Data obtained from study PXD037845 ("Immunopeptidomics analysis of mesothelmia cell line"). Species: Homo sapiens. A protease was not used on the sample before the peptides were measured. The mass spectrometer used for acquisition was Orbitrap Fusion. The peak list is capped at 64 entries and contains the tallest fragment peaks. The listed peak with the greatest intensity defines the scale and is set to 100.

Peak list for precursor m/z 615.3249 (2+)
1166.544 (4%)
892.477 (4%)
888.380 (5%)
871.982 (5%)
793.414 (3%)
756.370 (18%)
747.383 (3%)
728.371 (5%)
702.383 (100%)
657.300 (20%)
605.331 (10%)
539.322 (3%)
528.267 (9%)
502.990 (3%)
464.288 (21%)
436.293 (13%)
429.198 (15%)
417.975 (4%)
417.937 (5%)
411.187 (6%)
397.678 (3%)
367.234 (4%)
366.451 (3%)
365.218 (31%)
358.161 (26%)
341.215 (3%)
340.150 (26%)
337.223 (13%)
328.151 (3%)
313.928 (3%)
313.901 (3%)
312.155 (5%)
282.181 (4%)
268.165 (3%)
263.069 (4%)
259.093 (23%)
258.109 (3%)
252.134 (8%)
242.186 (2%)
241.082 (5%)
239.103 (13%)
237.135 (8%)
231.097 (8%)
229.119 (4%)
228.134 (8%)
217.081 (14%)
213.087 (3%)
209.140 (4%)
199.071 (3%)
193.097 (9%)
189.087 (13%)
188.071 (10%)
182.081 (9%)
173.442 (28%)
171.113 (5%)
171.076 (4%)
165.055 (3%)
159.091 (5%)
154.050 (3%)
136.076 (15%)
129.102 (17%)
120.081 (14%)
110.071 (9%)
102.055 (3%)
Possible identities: {"EEVAVPPGLVGY": 0.99}
Modifications: none
Matched intensity: 54%
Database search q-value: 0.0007
Precursor neutral mass: 1228.635 Da
Fragment matches: a1 = 102.055 | imm. Y = 136.076 | int. VA = 171.113 | y1 = 182.081 | int. EV = 229.119 | a2 = 231.097 | y2 = 239.103 | b2-H2O = 241.082 | int. PPG = 252.134 | b2 = 259.093 | int. AVP = 268.165 | b3-H2O = 340.150 | b3 = 358.161 | int. AVPP = 365.218 | int. VAVP = 367.234 | b4-H2O = 411.187 | b4 = 429.198 | int. PPGLV = 464.288 | b5 = 528.267 | y6 = 605.331 | y7 = 702.383 | b9 = 892.477